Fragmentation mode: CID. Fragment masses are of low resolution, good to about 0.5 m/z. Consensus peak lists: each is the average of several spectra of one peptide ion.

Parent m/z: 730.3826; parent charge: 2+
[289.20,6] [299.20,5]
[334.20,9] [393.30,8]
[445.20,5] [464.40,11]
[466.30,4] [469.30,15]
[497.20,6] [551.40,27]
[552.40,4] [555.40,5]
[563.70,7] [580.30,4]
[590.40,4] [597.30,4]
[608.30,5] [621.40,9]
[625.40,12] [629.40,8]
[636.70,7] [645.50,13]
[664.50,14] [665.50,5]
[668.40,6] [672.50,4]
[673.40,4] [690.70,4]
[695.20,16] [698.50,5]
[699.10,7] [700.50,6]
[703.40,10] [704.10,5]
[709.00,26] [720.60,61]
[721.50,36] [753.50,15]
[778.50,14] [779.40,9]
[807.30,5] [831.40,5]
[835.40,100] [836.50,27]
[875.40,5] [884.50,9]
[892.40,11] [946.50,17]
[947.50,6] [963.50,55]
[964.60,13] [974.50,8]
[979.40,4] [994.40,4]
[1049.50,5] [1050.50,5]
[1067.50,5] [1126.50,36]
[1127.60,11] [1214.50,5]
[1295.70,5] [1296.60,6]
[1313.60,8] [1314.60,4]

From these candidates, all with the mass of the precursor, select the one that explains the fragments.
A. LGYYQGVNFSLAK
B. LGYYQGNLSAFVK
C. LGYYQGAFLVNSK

The answer is B, LGYYQGNLSAFVK. Matched b and y ions stand at 11 for A, 17 for B and 12 for C.

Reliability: 99%
Peaks accounted for:
393.30	y3
464.40	y4
551.40	y5
664.50	y6
778.50	y7
835.40	y8
963.50	y9
1126.50	y10
645.50	y11²⁺
334.20	b3
497.20	b4
625.40	b5
1067.50	b10
1214.50	b11
1313.60	b12
946.50	y9-NH3
608.30	b5-NH3
892.40	b8-NH3
979.40	b9-NH3
1049.50	b10-H2O
1295.70	b12-H2O
1296.60	b12-NH3
469.30	a4
597.30	a5
552.40	y5 isotope
665.50	y6 isotope
836.50	y8 isotope
947.50	y9-NH3 isotope
964.60	y9 isotope
1127.60	y10 isotope
1314.60	b12 isotope